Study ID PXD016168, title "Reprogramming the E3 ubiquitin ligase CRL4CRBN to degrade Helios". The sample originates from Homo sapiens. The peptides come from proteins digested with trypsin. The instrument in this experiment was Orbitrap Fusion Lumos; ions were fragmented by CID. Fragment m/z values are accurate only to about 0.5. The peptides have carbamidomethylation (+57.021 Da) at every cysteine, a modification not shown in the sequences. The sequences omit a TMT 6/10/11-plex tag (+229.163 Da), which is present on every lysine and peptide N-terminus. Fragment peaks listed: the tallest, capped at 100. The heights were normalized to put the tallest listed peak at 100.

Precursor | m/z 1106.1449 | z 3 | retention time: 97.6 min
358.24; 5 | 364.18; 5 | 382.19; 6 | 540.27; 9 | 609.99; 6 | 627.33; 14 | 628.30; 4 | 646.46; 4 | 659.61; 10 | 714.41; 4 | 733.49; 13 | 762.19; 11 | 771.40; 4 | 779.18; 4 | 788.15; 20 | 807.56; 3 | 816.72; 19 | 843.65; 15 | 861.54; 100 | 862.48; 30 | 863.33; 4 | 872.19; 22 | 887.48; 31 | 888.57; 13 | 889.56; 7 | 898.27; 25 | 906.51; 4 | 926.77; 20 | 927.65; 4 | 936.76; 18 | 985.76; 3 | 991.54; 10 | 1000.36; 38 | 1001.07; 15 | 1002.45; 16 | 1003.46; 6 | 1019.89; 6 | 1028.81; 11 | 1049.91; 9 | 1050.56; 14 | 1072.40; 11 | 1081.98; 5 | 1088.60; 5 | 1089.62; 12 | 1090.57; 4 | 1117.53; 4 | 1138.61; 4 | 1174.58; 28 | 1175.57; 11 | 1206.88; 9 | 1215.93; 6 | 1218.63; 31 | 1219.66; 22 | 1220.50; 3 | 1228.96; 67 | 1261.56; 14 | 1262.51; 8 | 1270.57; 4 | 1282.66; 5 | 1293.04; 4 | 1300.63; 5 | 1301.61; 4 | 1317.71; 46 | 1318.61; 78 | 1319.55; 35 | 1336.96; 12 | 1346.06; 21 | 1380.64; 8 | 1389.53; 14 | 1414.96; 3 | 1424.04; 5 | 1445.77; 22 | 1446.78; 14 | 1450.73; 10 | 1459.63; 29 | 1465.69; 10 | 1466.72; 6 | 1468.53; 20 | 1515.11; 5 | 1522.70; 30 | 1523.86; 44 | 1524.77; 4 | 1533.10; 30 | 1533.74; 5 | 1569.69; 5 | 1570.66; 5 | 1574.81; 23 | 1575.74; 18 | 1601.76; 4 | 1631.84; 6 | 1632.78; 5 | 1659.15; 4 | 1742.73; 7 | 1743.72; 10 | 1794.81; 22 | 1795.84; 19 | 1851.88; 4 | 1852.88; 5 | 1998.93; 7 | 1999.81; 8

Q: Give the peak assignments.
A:
ion	m/z
y3 +EPH	382.19
y5 +SA	540.27
y6 +S	627.33
y8 +PY	887.48
y9 +D	1002.45
y10 +D	1117.53
y11 +G	1174.58
y12 +S	1261.56
y13 +G	1318.61
y14 +F	1465.69
y15 +G	1522.70
y15++	762.19
y16++ +Y	843.65
y17 +G	1742.73
y17++	872.19
y18++ +E	936.76
y20++ +VQ	1049.91
y23++ +PME	1228.96
b1 +Q	358.24
b5	646.46
b6 +S	733.49
b7 +Q	861.54
b9 +PM	1089.62
b10 +E	1218.63
b11 +V	1317.71
b12 +Q	1445.77
b13 +E	1574.81
b13++	788.15
b14 +G	1631.84
b15 +Y	1794.81
b15++	898.27
b16 +G	1851.88
b16++	926.77
b17 +F	1998.93
b18++ +G	1028.81
b19++ +S	1072.40
b24++	1346.06
b25++ +S	1389.53
b27++ +SA	1468.53
b28++ +E	1533.10
y3-H2O	364.18
b22-H2O++	1206.88
b28-H2O++	1523.86
b11++ or y13++	659.61
b17++ or y19++	1000.36
b7 M+1	862.48
y8 M+1	888.57
y9 M+1	1003.46
b9 M+1	1090.57
y11 M+1	1175.57
b10 M+1	1219.66
y12 M+1	1262.51
y13 M+1	1319.55
b12 M+1	1446.78
y14 M+1	1466.72
b13 M+1	1575.74
b14 M+1	1632.78
y17 M+1	1743.72
b15 M+1	1795.84
b16 M+1	1852.88

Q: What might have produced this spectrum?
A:
1. QGSGSSQPMEVQEGYGFGSGDDPYSSAEPH (98%)